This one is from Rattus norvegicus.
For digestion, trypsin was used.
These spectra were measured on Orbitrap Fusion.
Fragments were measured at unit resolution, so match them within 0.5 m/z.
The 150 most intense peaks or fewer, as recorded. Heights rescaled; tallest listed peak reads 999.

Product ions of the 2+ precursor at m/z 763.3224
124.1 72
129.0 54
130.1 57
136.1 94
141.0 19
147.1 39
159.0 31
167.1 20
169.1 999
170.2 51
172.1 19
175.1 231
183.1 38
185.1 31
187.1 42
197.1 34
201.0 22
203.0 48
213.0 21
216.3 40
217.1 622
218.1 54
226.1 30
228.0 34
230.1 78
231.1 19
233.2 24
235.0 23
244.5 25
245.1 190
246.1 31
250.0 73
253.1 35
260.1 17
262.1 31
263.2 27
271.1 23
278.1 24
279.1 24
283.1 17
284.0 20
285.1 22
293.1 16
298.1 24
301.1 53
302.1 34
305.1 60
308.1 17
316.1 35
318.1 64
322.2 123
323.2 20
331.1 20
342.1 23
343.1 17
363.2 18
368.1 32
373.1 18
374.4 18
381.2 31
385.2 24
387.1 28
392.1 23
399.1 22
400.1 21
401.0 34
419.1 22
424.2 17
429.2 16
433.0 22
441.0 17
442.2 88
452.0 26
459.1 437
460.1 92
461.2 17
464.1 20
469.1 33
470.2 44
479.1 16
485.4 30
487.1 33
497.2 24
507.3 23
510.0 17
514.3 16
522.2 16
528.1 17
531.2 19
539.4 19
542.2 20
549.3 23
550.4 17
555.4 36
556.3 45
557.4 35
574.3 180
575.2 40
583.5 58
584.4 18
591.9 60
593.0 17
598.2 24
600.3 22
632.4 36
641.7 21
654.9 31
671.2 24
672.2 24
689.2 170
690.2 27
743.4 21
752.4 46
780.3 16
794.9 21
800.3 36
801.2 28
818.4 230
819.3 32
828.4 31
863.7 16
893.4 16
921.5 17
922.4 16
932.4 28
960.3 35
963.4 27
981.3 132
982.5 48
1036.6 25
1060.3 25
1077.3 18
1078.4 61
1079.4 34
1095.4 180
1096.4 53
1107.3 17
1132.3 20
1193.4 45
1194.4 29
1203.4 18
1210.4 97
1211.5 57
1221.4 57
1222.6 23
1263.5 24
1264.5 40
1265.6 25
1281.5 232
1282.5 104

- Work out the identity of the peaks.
  immonium Y 136.1
y1+ 175.1
a2+ 217.1
b2+ 245.1
b3-H2O+ 298.1
y2-NH3+ 305.1
b3+ 316.1
y2+ 322.2
y3-NH3+ 442.2
y3+ 459.1
y3+ isotope 460.1
y4+ 574.3
y4+ isotope 575.2
y5-H2O+ 671.2
y5+ 689.2
y6-H2O+ 800.3
y6+ 818.4
y7-H2O+ 963.4
y7+ 981.3
y7+ isotope 982.5
y8-NH3+ 1078.4
y8-NH3+ isotope 1079.4
y8+ 1095.4
y8+ isotope 1096.4
y9-NH3+ 1193.4
y9-NH3+ isotope 1194.4
y9+ 1210.4
y9+ isotope 1211.5
y10-H2O+ 1263.5
y10+ 1281.5
y10+ isotope 1282.5

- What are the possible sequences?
  #1 LMADNYEDDHFR [high, 99%]

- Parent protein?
  ELKS/Rab6-interacting/CAST family member 1 (Erc1, Q811U3), residues 914 to 925.

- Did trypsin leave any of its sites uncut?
  The peptide contains none.

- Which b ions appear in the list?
  b2 and b3.

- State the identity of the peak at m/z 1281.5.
  m/z: 1281.5 | Ion: y10+ | Description: the last 10 residues (ADNYEDDHFR), charge 1+